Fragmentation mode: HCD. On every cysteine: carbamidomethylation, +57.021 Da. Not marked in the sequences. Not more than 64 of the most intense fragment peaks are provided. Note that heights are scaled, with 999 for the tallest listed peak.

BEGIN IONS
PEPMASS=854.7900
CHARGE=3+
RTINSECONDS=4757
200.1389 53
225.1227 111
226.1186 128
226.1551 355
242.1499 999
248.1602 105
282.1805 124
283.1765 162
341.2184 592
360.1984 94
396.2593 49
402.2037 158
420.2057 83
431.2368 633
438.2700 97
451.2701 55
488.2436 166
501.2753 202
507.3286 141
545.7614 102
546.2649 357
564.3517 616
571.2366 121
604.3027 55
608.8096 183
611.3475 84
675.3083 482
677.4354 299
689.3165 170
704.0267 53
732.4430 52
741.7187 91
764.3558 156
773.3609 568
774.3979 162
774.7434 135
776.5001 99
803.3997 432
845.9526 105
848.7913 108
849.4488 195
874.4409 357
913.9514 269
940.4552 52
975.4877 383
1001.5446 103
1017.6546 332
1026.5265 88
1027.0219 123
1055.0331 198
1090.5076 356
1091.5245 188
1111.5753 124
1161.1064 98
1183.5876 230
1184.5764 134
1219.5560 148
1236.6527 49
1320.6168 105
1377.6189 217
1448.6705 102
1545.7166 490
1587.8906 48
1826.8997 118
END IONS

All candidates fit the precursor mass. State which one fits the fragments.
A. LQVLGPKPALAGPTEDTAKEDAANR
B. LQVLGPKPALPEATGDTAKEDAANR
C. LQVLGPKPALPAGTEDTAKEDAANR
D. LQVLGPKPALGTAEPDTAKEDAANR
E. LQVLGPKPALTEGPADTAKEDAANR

Option C, LQVLGPKPALPAGTEDTAKEDAANR.

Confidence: near certain
Peak annotations:
| m/z | ion |
|---|---|
| 200.1389 | int(AK) |
| 225.1227 | b2-NH3 |
| 226.1186 | int(PAG) |
| 226.1551 | int(PK) |
| 242.1499 | b2 |
| 282.1805 | int(PAL) |
| 283.1765 | int(GPK) |
| 341.2184 | b3 |
| 360.1984 | y3 |
| 396.2593 | int(LGPK) |
| 402.2037 | y7²⁺ |
| 431.2368 | y4 |
| 488.2436 | y9²⁺ |
| 507.3286 | int(PKPAL) |
| 545.7614 | y10²⁺ |
| 546.2649 | y5 |
| 571.2366 | int(PAGTED) |
| 675.3083 | y6 |
| 689.3165 | y13²⁺ |
| 764.3558 | y15-H2O²⁺ |
| 773.3609 | y15²⁺ |
| 803.3997 | y7 |
| 848.7913 | prec-H2O³⁺ |
| 874.4409 | y8 |
| 913.9514 | y18²⁺ |
| 975.4877 | y9 |
| 1017.6546 | b10 |
| 1026.5265 | y20²⁺ |
| 1027.0219 | y20²⁺ iso1 |
| 1055.0331 | y21²⁺ |
| 1090.5076 | y10 |
| 1111.5753 | y22²⁺ |
| 1161.1064 | y23²⁺ |
| 1219.5560 | y11 |
| 1320.6168 | y12 |
| 1377.6189 | y13 |
| 1448.6705 | y14 |
| 1545.7166 | y15 |
| 1587.8906 | b16 |
| 1826.8997 | y18 |